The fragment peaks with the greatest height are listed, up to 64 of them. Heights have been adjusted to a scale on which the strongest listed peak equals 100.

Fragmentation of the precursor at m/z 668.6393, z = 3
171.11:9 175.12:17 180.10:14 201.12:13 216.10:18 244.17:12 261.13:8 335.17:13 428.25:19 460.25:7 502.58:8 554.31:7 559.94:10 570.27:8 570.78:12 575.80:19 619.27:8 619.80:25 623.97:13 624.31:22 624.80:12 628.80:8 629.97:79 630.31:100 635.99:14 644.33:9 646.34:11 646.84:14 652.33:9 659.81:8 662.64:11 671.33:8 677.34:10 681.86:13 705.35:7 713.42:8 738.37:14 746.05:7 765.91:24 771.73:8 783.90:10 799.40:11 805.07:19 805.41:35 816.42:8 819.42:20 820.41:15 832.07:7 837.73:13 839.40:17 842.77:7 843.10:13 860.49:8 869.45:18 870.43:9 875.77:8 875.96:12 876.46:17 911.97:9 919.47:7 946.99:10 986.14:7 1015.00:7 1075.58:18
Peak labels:
175.12: y1+
554.31: y4+
335.17: y5++
869.45: y7+
681.86: y11++
839.40: y14-H3PO4++
201.12: a2+
635.99: prec-H3PO4+++
662.64: prec-H2O+++
Sequence: EVS(ph)MDDHKLSLDELHR
Confidence: very likely, 90%
Next best: n/a
Mods: phosphorylation on S3; Elemental formula: C80H131N24O32PS; Precursor error: +7.0 ppm; Bond coverage: 5 of 15; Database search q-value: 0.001; From protein: Sodium/potassium-transporting ATPase subunit alpha-1 (Atp1a1, Q8VDN2); Protein's organism: Mus musculus; Residues whose order the peaks leave open: E1-D5, D6-L9, S10-L11, E13-H15

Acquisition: Biological source: Mus musculus. Digestion of the proteins employed trypsin. Acquisition details: instrument Orbitrap Fusion Lumos, fragmentation HCD.